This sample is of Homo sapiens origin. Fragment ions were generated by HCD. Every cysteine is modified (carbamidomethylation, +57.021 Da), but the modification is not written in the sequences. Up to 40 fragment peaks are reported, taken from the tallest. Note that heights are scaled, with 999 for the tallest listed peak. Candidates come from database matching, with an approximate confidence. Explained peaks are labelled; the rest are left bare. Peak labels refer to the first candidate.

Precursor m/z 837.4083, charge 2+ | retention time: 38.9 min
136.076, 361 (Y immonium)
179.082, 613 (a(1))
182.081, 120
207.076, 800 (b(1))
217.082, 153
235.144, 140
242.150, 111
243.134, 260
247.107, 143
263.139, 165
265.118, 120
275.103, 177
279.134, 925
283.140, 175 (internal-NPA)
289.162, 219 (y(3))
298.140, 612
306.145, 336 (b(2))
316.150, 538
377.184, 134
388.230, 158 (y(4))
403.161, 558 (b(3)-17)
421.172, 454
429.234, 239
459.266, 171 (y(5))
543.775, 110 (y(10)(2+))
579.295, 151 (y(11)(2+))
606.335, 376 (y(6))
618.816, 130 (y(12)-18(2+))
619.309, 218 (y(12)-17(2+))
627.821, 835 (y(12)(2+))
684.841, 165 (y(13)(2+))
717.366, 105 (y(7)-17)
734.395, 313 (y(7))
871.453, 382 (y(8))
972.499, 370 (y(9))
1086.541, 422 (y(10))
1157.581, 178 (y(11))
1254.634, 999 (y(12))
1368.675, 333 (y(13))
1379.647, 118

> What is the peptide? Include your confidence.
[+43.0058]-YVNPANTHQFAVGGR
Match confidence: 99%